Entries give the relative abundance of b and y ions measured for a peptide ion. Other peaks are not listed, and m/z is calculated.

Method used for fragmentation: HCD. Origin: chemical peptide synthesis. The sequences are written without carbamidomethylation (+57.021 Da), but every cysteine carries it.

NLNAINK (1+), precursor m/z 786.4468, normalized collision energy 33
• 147.113 <60> (y_1)
• 228.134 <599> (b_2)
• 261.156 <400> (y_2)
• 342.177 <410> (b_3)
• 374.240 <230> (y_3)
• 413.214 <999> (b_4)
• 445.277 <190> (y_4)
• 526.298 <120> (b_5)
• 559.320 <130> (y_5)
• 640.341 <20> (b_6)
• 672.404 <40> (y_6)

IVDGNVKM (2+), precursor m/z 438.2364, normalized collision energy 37
• 150.058 <71> (y_1)
• 213.160 <200> (b_2)
• 278.153 <999> (y_2)
• 328.187 <14> (b_3)
• 377.222 <143> (y_3)
• 491.265 <29> (y_4)
• 548.286 <185> (y_5)
• 663.313 <328> (y_6)
• 762.381 <171> (y_7)

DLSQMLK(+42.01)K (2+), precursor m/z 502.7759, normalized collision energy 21
• 147.113 <160> (y_1)
• 229.118 <569> (b_2)
• 316.150 <130> (b_3)
• 317.218 <240> (y_2)
• 345.204 <30> (y_5^2+)
• 388.720 <470> (y_6^2+)
• 430.302 <210> (y_3)
• 444.209 <50> (b_4)
• 445.262 <40> (y_7^2+)
• 561.343 <350> (y_4)
• 575.249 <80> (b_5)
• 688.333 <40> (b_6)
• 689.401 <220> (y_5)
• 776.433 <999> (y_6)
• 858.439 <80> (b_7)